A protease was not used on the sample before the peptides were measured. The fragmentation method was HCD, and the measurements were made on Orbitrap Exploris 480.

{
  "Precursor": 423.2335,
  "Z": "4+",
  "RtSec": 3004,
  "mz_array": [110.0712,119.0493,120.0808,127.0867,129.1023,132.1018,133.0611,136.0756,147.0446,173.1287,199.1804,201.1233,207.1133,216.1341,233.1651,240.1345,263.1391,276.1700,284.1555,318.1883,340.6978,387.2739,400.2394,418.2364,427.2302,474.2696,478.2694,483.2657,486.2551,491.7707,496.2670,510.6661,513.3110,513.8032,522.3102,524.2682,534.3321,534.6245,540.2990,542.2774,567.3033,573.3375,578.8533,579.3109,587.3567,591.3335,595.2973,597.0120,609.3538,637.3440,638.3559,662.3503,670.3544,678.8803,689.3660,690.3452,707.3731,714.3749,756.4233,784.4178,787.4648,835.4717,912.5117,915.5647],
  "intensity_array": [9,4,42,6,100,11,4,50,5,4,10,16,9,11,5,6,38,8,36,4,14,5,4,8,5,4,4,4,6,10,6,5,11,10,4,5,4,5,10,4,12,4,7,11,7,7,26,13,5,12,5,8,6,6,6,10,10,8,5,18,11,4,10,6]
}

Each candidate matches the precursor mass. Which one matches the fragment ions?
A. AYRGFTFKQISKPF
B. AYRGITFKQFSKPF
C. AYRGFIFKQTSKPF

Option C.

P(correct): 0.99
Assignments: imm. F 120.08; imm. Y 136.08; a2 207.11; y2 263.14; y7 2+ 418.24; y4 478.27; b8-H2O 2+ 483.27; y8 2+ 491.77; y13 3+ 540.30; a5 567.30; y5 579.31; b5 595.30; y6-H2O 689.37; y6-NH3 690.35; y6 707.37; y7 835.47